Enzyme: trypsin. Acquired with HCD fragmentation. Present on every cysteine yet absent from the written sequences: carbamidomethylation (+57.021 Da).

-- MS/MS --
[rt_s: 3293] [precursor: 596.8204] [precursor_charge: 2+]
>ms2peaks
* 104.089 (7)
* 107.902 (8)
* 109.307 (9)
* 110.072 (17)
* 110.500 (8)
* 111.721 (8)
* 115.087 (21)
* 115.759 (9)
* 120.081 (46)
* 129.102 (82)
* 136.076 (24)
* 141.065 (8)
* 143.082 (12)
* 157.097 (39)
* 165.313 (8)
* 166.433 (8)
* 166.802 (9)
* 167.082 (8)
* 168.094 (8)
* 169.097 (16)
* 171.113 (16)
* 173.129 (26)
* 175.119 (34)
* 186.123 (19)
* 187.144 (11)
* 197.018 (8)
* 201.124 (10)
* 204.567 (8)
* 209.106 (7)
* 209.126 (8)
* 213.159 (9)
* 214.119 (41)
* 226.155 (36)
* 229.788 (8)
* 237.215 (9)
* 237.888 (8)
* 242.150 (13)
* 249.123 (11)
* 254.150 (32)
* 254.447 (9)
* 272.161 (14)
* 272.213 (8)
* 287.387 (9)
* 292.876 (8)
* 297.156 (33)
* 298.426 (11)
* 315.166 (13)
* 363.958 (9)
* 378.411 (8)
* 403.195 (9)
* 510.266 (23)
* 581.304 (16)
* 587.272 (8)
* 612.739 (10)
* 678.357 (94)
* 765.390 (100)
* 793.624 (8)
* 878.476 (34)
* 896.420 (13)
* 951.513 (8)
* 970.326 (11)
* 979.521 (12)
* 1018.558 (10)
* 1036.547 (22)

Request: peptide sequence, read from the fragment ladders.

The precursor ion (m/z 596.8204, charge 2+) has a neutral mass of 1191.626 Da.

y fragments, read from the C-terminus, starting with one water and one proton (19.018):
y1 175.119: +156.101 = R
y? 510.266: +335.147 = a stretch of undetermined residues
y? 581.304: +71.038 = A
y? 678.357: +97.053 = P
y? 765.390: +87.033 = S
y? 878.476: +113.086 = L/I
y? 979.521: +101.045 = T
y? 1036.547: +57.026 = G
Delta mass, final y ion to intact peptide (MH+): 156.09 = a gap (could be R, or G + V, in either order)

Reading from the N-terminal end, the b series starts at a proton (1.007):
b? 157.097: +156.090 = a gap (could be R, or G + V, in either order)
b? 214.119: +57.022 = G
b? 315.166: +101.047 = T

That gives <gap 156.090>GTLSPA<gap 335.147>R; these steps do not settle the rest. Each L may be isoleucine.

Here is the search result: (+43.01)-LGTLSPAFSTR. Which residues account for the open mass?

- (+43.01)-L: calculated 156.090, observed 156.090
- FST: calculated 335.148, observed 335.147
Total: 1191.625 Da calculated, 1191.626 Da from the precursor.

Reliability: 99%
Peak annotations: y7 (765.390); y6 (678.357); a1 (129.102); imm F (120.081); b2 (214.119); b1 (157.097); y8 (878.476); y1 (175.119); b3-H2O (297.156); internal GTL-H2O (254.150); internal LS-CO (173.129); y4 (510.266); y10 (1036.547); a2 (186.123); internal PA (169.097); y5 (581.304); internal GTL (272.161); b3 (315.166); y9 (979.521); internal LS (201.124); internal SPAF (403.195)